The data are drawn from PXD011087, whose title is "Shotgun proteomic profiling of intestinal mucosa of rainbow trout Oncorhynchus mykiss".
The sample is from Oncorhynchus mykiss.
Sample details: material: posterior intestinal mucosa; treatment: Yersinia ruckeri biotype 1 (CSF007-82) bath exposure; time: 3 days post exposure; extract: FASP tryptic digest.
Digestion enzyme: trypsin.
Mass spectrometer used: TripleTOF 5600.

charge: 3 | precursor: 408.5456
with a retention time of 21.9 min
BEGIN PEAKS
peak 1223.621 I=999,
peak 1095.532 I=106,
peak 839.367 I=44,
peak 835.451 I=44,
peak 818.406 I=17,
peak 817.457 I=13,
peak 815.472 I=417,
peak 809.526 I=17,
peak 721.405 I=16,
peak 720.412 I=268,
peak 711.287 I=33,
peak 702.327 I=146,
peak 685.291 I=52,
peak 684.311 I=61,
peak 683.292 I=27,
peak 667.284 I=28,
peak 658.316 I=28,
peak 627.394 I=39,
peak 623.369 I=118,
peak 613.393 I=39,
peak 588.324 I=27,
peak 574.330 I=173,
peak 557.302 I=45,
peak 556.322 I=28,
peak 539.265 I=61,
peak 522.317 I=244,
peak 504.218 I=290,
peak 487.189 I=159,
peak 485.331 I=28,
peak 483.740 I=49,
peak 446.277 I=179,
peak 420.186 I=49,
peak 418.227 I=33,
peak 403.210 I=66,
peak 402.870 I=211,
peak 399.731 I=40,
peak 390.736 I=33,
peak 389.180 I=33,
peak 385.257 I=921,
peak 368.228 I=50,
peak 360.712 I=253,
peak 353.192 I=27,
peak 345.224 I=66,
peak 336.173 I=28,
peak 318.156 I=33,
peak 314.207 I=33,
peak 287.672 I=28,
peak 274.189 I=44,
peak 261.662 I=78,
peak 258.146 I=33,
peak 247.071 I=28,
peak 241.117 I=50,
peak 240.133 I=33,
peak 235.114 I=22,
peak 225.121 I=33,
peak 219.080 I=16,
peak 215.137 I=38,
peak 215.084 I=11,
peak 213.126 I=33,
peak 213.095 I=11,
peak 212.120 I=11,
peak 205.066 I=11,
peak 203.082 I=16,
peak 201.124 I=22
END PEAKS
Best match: KEMDPTHPIR [0.99]
Modifications: none
Chemical formula: C52H86N16O16S
Intensity explained: 69%
Bond coverage: 7 of 9
Order taken from the database: P8-R10
Peak annotations: 385.257 is y3 | 522.317 is y4 | 261.662 is y4^2 | 623.369 is y5 | 720.412 is y6 | 360.712 is y6^2 | 835.451 is y7 | 418.227 is y7^2 | 483.740 is y8^2 | 1095.532 is y9 | 258.146 is b2 | 389.180 is b3 | 504.218 is b4 | 839.367 is b7 | 420.186 is b7^2 | 368.228 is y3-17 | 818.406 is y7-17 | 539.265 is y9-18^2 | 240.133 is b2-18 | 241.117 is b2-17 | 487.189 is b4-17 | 684.311 is b6-18 | 685.291 is b6-17 | 402.870 is p-17^3 | 1223.621 is p